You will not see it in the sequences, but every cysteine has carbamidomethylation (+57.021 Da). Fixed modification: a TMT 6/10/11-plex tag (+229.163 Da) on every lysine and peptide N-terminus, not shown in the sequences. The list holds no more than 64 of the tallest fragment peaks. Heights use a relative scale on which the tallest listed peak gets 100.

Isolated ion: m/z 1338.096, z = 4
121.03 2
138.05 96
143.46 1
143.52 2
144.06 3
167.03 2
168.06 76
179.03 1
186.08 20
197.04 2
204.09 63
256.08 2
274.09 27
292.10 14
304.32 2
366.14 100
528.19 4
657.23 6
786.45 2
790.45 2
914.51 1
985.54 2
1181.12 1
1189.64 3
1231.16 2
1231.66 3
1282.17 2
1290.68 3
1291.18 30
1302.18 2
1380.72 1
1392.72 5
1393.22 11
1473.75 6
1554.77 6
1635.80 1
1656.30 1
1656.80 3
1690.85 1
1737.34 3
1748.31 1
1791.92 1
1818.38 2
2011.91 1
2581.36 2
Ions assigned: [(366.14, "oxonium HexHexNAc"), (138.05, "oxonium HexNAc fragment"), (168.06, "oxonium HexNAc-2H2O"), (204.09, "oxonium HexNAc"), (1291.18, "Y1++"), (186.08, "oxonium HexNAc-H2O"), (1393.22, "Y2++ iso1"), (1473.75, "Y3++"), (1554.77, "Y4++"), (1392.72, "Y2++"), (528.19, "oxonium Hex2HexNAc"), (144.06, "oxonium HexNAc fragment"), (1189.64, "Y0++"), (786.45, "b5"), (2581.36, "Y1"), (985.54, "b7"), (1791.92, "b13"), (1635.80, "Y5++"), (1380.72, "b10"), (1690.85, "b12"), (914.51, "b6")]
Candidate: SVQEIQATFFYFTPNK carrying about 2969 Da of N-glycan of unsettled composition, taking the precursor as the M+2 isotope peak, 90%
Precursor neutral mass: 5348.355 Da

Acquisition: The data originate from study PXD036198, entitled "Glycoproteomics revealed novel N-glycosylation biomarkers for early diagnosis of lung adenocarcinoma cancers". Taxonomy: Homo sapiens. The sample: material: blood plasma; extract: HILIC-enriched N-glycopeptides, deglycosylated with PNGase F; mixed groups: stage I lung adenocarcinoma and healthy controls. The peptides result from digestion with trypsin. Spectra were acquired by HCD fragmentation; the instrument was Q Exactive HF.